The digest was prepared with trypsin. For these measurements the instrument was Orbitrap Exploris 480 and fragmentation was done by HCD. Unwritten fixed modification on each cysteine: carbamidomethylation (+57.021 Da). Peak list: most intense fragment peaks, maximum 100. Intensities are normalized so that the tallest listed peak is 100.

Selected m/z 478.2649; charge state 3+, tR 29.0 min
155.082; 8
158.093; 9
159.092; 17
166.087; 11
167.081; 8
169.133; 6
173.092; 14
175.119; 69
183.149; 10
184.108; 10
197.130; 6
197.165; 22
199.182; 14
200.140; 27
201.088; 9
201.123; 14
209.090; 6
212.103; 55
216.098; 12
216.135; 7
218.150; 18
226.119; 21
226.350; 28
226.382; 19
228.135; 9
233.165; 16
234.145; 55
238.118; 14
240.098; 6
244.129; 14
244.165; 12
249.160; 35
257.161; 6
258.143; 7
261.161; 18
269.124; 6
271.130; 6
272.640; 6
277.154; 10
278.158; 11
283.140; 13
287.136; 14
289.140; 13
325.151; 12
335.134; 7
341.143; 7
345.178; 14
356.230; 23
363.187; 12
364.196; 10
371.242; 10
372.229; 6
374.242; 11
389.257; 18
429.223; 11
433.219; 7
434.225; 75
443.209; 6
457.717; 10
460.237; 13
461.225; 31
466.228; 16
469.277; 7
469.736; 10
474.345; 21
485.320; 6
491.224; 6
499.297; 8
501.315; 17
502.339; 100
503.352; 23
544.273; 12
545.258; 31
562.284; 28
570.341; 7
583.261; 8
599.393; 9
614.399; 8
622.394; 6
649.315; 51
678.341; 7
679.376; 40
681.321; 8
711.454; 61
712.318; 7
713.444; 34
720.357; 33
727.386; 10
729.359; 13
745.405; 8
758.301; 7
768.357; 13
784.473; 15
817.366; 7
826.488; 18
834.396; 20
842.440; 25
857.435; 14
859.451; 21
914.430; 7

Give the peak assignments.
502.34 [b4] | 434.23 [y4] | 234.15 [y2] | 649.32 [y6] | 720.36 [y7] | 545.26 [y5-NH3] | 562.28 [y5] | 474.35 [a4] | 834.40 [y8] | 389.26 [b3] | 466.23 [y9²⁺] | 784.47 [b7] | 287.14 [ASQ internal] | 345.18 [y3-H2O] | 173.09 [y3-H2O²⁺] | 283.14 [PNA internal] | 363.19 [y3] | 544.27 [y5-H2O] | 374.24 [FLI internal] | 371.24 [b3-H2O] | 457.72 [y9-NH3²⁺] | 599.39 [b5] | 216.14 [y2-H2O] | 914.43 [y9-NH3] | 817.37 [y8-NH3] | 269.12 [ASQ-H2O internal] | 272.64 [y5-H2O²⁺] | 372.23 [b3-NH3]

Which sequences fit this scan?
1. KFLIPNASQAESK (99%)

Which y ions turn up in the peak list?
y2, y3, y4, y5, y6, y7, y8 and y9.

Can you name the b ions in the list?
b3, b4, b5 and b7.

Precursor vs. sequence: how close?
m/z (calc) = 478.2647; error = +0.5 ppm.

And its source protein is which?
14-3-3 protein zeta/delta (YWHAZ, P63104), residues 103 to 115.